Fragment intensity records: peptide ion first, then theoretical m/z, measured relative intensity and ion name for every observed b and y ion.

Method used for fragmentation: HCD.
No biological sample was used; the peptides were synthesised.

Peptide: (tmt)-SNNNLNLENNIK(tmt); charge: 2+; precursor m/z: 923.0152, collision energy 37
317.202 0.260 "b1"
376.276 1.000 "y1"
431.245 0.230 "b2"
489.360 0.330 "y2"
545.288 0.310 "b3"
603.403 0.250 "y3"
659.331 0.730 "b4"
717.446 0.400 "y4"
772.415 0.400 "b5"
846.488 0.260 "y5"
886.458 0.700 "b6"
959.572 0.160 "y6"
999.542 0.240 "b7"
1073.615 0.220 "y7"
1128.585 0.250 "b8"
1186.699 0.090 "y8"
1242.628 0.140 "b9"
1300.742 0.050 "y9"
1356.671 0.190 "b10"
1469.755 0.070 "b11"
1528.828 0.030 "y11"

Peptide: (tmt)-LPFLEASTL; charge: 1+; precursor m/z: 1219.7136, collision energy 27
343.254 1.000 "b1"
440.307 0.060 "b2"
520.261 0.020 "y5"
587.375 0.260 "b3"
633.345 0.030 "y6"
700.460 0.440 "b4"
829.502 0.710 "b5"
877.467 0.700 "y8"
900.539 0.520 "b6"
987.571 0.410 "b7"
1088.619 0.280 "b8"

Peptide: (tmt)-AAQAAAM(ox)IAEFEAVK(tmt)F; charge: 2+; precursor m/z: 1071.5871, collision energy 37
166.086 0.050 "y1"
301.207 0.650 "b1"
372.244 0.670 "b2"
500.303 0.990 "b3"
523.344 1.000 "y2"
571.340 0.930 "b4"
622.413 0.380 "y3"
642.377 0.870 "b5"
693.450 0.460 "y4"
713.414 0.750 "b6"
822.492 0.170 "y5"
860.450 0.200 "b7"
969.561 0.270 "y6"
973.534 0.090 "b8"
989.048 0.080 "b15++"
1044.571 0.060 "b9"
1098.603 0.150 "y7"
1169.640 0.290 "y8"
1173.614 0.070 "b10"
1282.724 0.150 "y9"
1320.682 0.020 "b11"
1429.760 0.010 "y10"
1449.724 0.030 "b12"
1520.762 0.020 "b13"

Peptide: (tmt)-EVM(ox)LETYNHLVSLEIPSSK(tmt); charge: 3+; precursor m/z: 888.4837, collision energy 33
324.200 0.010 "y4++"
359.213 0.030 "b1"
376.276 0.080 "y1"
458.281 0.030 "b2"
463.308 0.050 "y2"
550.340 0.050 "y3"
605.317 0.030 "b3"
647.393 1.000 "y4"
681.832 0.430 "b9++"
718.401 0.020 "b4"
738.374 0.270 "b10++"
760.477 0.170 "y5"
787.908 0.210 "b11++"
831.424 0.070 "b12++"
847.443 0.080 "b5"
887.966 0.020 "b13++"
889.519 0.900 "y6"
948.491 0.040 "b6"
952.487 0.130 "b14++"
1002.603 0.060 "y7"
1009.029 0.030 "b15++"
1089.635 0.160 "y8"
1111.554 0.030 "b7"
1188.704 0.110 "y9"
1225.597 0.110 "b8"
1301.788 0.030 "y10"

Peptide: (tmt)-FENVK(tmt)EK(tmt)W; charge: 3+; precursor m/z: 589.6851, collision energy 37
377.239 0.510 "b1"
506.281 0.780 "b2"
524.831 0.430 "y4++"
538.829 0.360 "b5++"
562.355 0.990 "y2"
574.366 0.370 "y5++"
603.350 0.860 "b6++"
620.324 0.770 "b3"
631.387 0.870 "y6++"
691.398 1.000 "y3"
695.908 1.000 "y7++"
719.393 0.660 "b4"

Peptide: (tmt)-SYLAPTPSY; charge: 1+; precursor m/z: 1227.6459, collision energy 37
182.081 0.010 "y1"
269.113 0.070 "y2"
317.202 0.350 "b1"
366.166 0.240 "y3"
467.214 0.030 "y4"
480.266 0.950 "b2"
564.266 0.010 "y5"
593.350 1.000 "b3"
664.387 0.540 "b4"
761.440 0.030 "b5"
862.487 0.040 "b6"

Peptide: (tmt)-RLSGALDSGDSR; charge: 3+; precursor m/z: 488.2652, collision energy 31
175.119 0.060 "y1"
262.151 0.670 "y2"
357.727 0.020 "b5++"
414.269 0.030 "b6++"
434.199 0.020 "y4"
471.782 0.290 "b7++"
515.298 0.020 "b8++"
521.231 0.110 "y5"
543.809 0.030 "b9++"
601.322 1.000 "b10++"
636.258 0.070 "y6"
644.838 0.030 "b11++"
714.446 0.010 "b5"
749.342 0.020 "y7"

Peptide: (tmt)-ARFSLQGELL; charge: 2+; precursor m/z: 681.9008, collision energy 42
132.102 0.130 "y1"
245.186 0.210 "y2"
301.207 0.060 "b1"
402.750 0.090 "b5++"
457.308 0.080 "b2"
466.779 0.390 "b6++"
495.290 0.440 "b7++"
559.309 0.070 "y5"
559.811 1.000 "b8++"
604.377 0.020 "b3"
616.353 0.090 "b9++"
691.409 0.070 "b4"
804.493 0.130 "b5"
932.552 0.100 "b6"
989.573 0.140 "b7"
1062.594 0.010 "y9"
1118.616 0.240 "b8"

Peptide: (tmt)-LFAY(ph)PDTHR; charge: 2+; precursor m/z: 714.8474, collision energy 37
175.119 0.670 "y1"
312.178 0.150 "y2"
343.254 0.520 "b1"
413.226 1.000 "y3"
490.323 0.310 "b2"
528.253 0.010 "y4"
561.360 0.290 "b3"
625.305 0.130 "y5"
627.792 0.030 "b8++"
804.389 0.260 "b4"
868.335 0.030 "y6"
939.372 0.080 "y7"
1016.469 0.270 "b6"
1086.440 0.160 "y8"
1117.517 0.010 "b7"

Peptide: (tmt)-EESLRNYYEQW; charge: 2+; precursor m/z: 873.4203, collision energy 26
205.097 0.050 "y1"
333.156 0.070 "y2"
359.213 0.090 "b1"
422.740 0.030 "b5++"
462.198 0.030 "y3"
479.761 0.060 "b6++"
488.255 0.100 "b2"
561.293 0.100 "b7++"
575.287 0.040 "b3"
625.262 0.020 "y4"
642.825 0.090 "b8++"
688.371 0.050 "b4"
707.346 0.620 "b9++"
771.375 1.000 "b10++"
844.473 0.060 "b5"
1058.469 0.050 "y7"
1121.579 0.050 "b7"
1171.553 0.030 "y8"
1258.585 0.130 "y9"
1284.642 0.080 "b8"
1387.628 0.170 "y10"
1413.685 0.190 "b9"
1541.743 0.070 "b10"

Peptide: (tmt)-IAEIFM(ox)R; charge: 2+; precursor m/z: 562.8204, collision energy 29
175.119 0.740 "y1"
343.254 0.770 "b1"
414.291 0.230 "b2"
469.223 0.080 "y3"
543.334 0.990 "b3"
582.307 0.390 "y4"
656.418 1.000 "b4"
782.387 0.630 "y6"
803.486 0.950 "b5"
950.522 0.360 "b6"

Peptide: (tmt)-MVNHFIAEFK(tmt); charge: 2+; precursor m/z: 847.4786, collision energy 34
361.211 1.000 "b1"
376.276 0.410 "y1"
460.279 0.530 "b2"
523.344 0.660 "y2"
574.322 0.580 "b3"
652.387 0.270 "y3"
667.377 0.180 "y9++"
711.381 0.610 "b4"
723.424 0.740 "y4"
836.508 0.550 "y5"
858.449 0.640 "b5"
971.533 0.270 "b6"
983.576 0.720 "y6"
1042.571 0.210 "b7"
1120.635 0.690 "y7"
1171.613 0.190 "b8"
1234.678 0.290 "y8"

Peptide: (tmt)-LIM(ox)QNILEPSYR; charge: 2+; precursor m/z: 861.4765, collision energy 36
175.119 0.260 "y1"
338.182 0.050 "y2"
343.254 0.710 "b1"
425.214 0.010 "y3"
456.338 0.390 "b2"
522.267 1.000 "y4"
603.374 0.050 "b3"
651.310 0.090 "y5"
731.432 0.030 "b4"
764.394 0.130 "y6"
845.475 0.090 "b5"
877.478 0.070 "y7"
958.559 0.070 "b6"
991.521 0.110 "y8"
1071.643 0.060 "b7"
1119.579 0.150 "y9"
1200.686 0.100 "b8"
1266.615 0.020 "y10"
1379.699 0.030 "y11"